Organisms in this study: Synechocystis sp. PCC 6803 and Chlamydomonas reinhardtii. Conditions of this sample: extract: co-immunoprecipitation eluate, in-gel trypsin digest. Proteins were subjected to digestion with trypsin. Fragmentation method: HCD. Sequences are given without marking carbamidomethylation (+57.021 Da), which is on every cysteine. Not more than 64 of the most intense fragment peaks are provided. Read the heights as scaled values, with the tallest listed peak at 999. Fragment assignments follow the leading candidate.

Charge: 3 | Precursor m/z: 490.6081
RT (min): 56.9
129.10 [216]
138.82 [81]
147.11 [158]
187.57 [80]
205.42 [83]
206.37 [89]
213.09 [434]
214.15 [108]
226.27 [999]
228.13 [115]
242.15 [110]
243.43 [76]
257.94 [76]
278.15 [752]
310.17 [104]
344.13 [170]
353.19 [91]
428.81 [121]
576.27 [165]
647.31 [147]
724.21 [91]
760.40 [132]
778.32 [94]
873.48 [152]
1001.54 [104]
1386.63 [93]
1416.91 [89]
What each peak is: 129.10 is y1-18; 576.27 is y4; 147.11 is y1; 873.48 is y7; 647.31 is y5; 760.40 is y6; 228.13 is b2; 310.17 is y2; 1001.54 is y8
Best hit: VQQIQILAHEYK - 99%
Mods: none
Chemical formula: C67H108N18O19
Calculated monoisotopic mass: 1468.8038 Da
Precursor error: -0.9 ppm
Bonds covered: 8 of 11
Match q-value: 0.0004
From protein: Centrosomal protein of 104 kDa (CHLRE_10g431150v5, A0A2K3D9W0)
Residues: 61-72
Protein's organism: Chlamydomonas reinhardtii
Stretches of unproven order: V1-Q2, Q3-I4, H9-E10